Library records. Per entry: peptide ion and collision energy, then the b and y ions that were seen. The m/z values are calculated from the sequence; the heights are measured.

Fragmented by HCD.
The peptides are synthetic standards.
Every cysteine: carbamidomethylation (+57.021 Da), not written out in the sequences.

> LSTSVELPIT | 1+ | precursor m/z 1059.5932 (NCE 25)
233.150/1.0 [y2]
330.202/54.0 [y3]
389.203/3.0 [b4]
443.286/36.0 [y4]
488.271/10.0 [b5]
572.329/9.0 [y5]
617.314/87.0 [b6]
671.397/2.0 [y6]
730.398/100.0 [b7]
827.451/16.0 [b8]
940.535/18.0 [b9]

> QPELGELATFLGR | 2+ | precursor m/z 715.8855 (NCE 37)
175.119/21.0 [y1]
226.119/3.0 [b2]
232.140/19.0 [y2]
345.224/14.0 [y3]
355.161/4.0 [b3]
492.293/18.0 [y4]
593.341/32.0 [y5]
664.378/54.0 [y6]
777.462/57.0 [y7]
906.504/23.0 [y8]
963.526/100.0 [y9]
1076.610/28.0 [y10]
1205.652/42.0 [y11]
1256.652/1.0 [b12]
1302.705/2.0 [y12]

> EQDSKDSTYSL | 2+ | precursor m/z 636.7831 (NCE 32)
132.102/38.0 [y1]
219.134/100.0 [y2]
258.108/9.0 [b2]
352.148/1.0 [b6(2+)]
373.135/2.0 [b3]
382.197/5.0 [y3]
446.188/4.0 [b8(2+)]
571.236/1.0 [b10(2+)]
588.262/1.0 [b5]
703.289/5.0 [b6]
790.321/3.0 [b7]
813.399/5.0 [y7]
891.369/8.0 [b8]
900.431/7.0 [y8]
1015.458/22.0 [y9]
1054.432/6.0 [b9]
1141.464/1.0 [b10]